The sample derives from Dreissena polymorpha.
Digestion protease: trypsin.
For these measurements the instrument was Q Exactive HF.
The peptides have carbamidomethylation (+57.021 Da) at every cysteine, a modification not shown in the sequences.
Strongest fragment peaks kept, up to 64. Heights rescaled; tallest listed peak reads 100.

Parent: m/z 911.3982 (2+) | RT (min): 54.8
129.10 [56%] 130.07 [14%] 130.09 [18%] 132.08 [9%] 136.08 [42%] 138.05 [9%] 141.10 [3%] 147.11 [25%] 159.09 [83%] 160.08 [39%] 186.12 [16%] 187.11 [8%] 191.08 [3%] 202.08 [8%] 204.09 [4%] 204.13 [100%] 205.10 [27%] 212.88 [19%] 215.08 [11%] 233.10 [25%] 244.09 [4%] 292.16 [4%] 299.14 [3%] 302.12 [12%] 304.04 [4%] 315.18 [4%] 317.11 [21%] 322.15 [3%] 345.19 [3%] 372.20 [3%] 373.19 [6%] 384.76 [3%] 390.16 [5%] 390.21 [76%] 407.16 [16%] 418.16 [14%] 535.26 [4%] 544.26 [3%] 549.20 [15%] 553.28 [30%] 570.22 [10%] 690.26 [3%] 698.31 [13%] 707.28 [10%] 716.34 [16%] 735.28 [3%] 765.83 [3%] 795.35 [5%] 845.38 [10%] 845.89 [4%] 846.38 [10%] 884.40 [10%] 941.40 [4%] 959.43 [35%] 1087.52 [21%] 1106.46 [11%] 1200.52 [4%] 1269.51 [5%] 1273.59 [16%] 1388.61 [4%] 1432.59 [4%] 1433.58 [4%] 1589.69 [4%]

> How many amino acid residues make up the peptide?
14 amino acid residues.

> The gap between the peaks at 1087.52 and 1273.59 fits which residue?
That is a gap of 186.07, so it matches tryptophan (W) (residue mass 186.08).

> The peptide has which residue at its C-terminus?
K (lysine).

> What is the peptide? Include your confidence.
1. MTSNDWKNEYYWGK (confidence 99%)

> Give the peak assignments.
- y1-18, 129.10
- y1-17, 130.09
- immonium Y, 136.08
- y1, 147.11
- immonium W, 159.09
- y2-18, 186.12
- y2-17, 187.11
- int SN, 202.08
- y2, 204.13
- a2, 205.10
- b2-18, 215.08
- b2, 233.10
- int NE, 244.09
- b3-18, 302.12
- int WK, 315.18
- int SND, 317.11
- y3-17, 373.19
- y3, 390.21
- int NEY, 407.16
- int TSND, 418.16
- y8-18(2+), 535.26
- y8(2+), 544.26
- b5, 549.20
- y4, 553.28
- int NEYY, 570.22
- a6, 707.28
- y5, 716.34
- b6, 735.28
- y12(2+), 795.35
- y6, 845.38
- y13(2+), 845.89
- y6+i, 846.38
- y7-18, 941.40
- y7, 959.43
- y8, 1087.52
- b9, 1106.46
- b10, 1269.51
- y9, 1273.59
- y10, 1388.61
- b11, 1432.59
- y12, 1589.69

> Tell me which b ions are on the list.
b2, b5, b6, b9, b10 and b11.